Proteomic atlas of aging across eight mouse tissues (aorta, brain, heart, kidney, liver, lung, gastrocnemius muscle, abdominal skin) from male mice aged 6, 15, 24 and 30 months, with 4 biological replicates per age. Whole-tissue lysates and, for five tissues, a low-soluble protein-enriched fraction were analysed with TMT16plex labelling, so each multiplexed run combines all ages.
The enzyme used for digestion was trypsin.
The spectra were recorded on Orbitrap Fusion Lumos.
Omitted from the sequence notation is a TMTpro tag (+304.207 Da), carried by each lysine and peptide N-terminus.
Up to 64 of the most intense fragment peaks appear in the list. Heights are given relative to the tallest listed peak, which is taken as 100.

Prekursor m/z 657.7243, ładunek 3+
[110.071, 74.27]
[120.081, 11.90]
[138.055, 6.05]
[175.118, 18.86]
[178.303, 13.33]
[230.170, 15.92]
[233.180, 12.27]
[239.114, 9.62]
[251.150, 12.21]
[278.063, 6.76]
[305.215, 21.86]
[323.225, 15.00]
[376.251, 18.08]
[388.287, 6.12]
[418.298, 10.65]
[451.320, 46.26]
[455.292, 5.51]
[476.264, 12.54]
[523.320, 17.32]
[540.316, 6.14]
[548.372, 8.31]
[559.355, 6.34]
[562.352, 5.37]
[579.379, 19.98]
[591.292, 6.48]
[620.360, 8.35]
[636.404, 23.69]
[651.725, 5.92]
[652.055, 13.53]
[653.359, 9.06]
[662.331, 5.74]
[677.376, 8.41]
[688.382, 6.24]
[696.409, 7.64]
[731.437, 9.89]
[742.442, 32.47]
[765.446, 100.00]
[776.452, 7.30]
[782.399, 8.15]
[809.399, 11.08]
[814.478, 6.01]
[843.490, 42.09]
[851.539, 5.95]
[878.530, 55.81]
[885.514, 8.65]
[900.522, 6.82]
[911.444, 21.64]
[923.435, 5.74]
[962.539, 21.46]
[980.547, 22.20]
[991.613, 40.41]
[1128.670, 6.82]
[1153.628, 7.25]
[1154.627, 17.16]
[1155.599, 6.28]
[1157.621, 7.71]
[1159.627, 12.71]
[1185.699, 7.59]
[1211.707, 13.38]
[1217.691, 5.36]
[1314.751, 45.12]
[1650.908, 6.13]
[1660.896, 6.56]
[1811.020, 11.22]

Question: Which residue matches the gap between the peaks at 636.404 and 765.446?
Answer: The step is 129.042; glutamate (E) has residue mass 129.043 and matches it.

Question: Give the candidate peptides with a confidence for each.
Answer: AFLEILHTYQK (confident)

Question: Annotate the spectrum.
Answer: 765.446: b4 | 110.071: immonium H | 878.530: b5 | 451.320: y1 | 843.490: y4 | 991.613: b6 | 742.442: y3 | 636.404: b3 | 980.547: y5 | 305.215: tag ion | 962.539: y5-H2O | 579.379: y2 | 376.251: b1 | 523.320: b2 | 652.055: parent-H2O³⁺ M+1 | 1211.707: b8-H2O | 251.150: internal LH | 120.081: immonium F | 239.114: internal HT | 1128.670: b7 | 651.725: parent-H2O³⁺ | 562.352: y2-NH3